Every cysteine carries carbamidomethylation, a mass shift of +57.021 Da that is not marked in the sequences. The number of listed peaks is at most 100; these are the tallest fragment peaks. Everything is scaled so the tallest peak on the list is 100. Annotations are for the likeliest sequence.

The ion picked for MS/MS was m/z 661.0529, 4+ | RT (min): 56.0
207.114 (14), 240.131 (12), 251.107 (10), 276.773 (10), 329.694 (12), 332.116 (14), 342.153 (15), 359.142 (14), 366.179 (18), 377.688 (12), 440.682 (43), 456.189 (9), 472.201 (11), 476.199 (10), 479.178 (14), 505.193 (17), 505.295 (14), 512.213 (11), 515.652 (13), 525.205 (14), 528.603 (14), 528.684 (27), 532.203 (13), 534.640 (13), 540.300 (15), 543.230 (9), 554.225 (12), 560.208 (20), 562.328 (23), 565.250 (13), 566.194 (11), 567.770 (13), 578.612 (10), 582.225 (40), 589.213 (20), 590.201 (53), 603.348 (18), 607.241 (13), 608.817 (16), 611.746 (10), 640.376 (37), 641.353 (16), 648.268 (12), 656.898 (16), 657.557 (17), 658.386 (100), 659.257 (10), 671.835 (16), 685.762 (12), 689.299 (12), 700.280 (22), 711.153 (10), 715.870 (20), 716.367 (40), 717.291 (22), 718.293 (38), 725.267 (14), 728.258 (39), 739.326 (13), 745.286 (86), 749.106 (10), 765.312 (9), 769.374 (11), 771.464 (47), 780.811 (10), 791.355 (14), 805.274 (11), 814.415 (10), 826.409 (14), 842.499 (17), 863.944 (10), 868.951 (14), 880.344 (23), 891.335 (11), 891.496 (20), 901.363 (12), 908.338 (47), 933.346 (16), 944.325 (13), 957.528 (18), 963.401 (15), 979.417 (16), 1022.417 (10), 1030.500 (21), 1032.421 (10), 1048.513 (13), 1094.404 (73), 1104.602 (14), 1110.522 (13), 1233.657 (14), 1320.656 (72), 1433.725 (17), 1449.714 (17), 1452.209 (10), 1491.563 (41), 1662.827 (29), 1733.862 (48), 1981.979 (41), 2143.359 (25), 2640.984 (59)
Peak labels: 658.386 y6; 329.694 y6^2+; 771.464 y7; 842.499 y8; 957.528 y9; 1104.602 y10; 1233.657 y11; 1320.656 y12; 1662.827 y15; 1733.862 y16; 1030.500 y18^2+; 525.205 b5; 582.225 b6; 745.286 b7; 908.338 b8; 1094.404 b10; 640.376 y6-H2O; 641.353 y6-NH3; 608.817 y11-NH3^2+; 715.870 y13-H2O^2+; 716.367 y13-NH3^2+; 728.258 b7-NH3; 891.335 b8-NH3; 1032.421 b19-NH3^2+; 554.225 a6; 717.291 a7; 479.178 int SEFD
Assignment: NAHSDGYYADVQSEFDAIPNTAKK [almost certain]
Modifications: none
Chemical formula: C115H169N31O41
Precursor error: -10.1 ppm
Share of listed intensity explained: 42%
Measured neutral mass: 2640.182 Da
Stretches of unproven order: N1-D5, V11-Q12, P19-K24

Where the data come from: Proteins were cut into peptides with trypsin. Instrument of acquisition: timsTOF Pro.